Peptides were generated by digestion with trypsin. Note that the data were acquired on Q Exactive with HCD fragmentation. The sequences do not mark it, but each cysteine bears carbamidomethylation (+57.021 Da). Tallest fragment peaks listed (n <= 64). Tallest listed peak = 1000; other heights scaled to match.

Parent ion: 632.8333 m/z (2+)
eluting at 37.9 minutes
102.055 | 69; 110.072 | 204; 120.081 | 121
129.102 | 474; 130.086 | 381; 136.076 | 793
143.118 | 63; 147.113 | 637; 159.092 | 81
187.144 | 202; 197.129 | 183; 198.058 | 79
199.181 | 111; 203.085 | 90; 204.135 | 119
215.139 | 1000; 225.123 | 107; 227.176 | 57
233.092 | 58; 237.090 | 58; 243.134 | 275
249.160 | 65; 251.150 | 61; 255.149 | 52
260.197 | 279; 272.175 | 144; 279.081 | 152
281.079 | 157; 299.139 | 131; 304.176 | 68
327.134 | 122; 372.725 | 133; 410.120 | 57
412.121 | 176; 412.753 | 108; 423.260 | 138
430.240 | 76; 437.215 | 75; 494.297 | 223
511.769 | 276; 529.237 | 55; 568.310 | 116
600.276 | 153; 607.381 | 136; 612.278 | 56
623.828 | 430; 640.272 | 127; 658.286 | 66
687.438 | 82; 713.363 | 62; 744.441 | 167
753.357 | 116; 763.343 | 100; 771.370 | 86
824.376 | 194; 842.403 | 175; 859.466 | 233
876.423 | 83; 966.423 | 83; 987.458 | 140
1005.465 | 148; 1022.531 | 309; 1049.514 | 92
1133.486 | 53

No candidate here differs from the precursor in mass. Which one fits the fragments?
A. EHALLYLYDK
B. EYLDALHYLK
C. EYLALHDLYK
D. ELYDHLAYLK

Choice D (ELYDHLAYLK).

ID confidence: almost certain
Peak labels: 102.06 [a1], 110.07 [imm. H], 129.10 [y1-H2O], 130.09 [y1-NH3], 136.08 [imm. Y], 147.11 [y1], 215.14 [a2], 225.12 [b2-H2O], 243.13 [b2], 251.15 [HL internal], 260.20 [y2], 372.73 [y6^2+], 423.26 [y3], 430.24 [y7^2+], 437.22 [DHLA internal], 494.30 [y4], 511.77 [y8^2+], 529.24 [LYDH internal], 568.31 [y9^2+], 607.38 [y5], 623.83 [p-H2O^2+], 640.27 [b5-H2O], 658.29 [b5], 744.44 [y6], 753.36 [b6-H2O], 771.37 [b6], 842.40 [b7], 859.47 [y7], 987.46 [b8-H2O], 1005.47 [b8], 1022.53 [y8]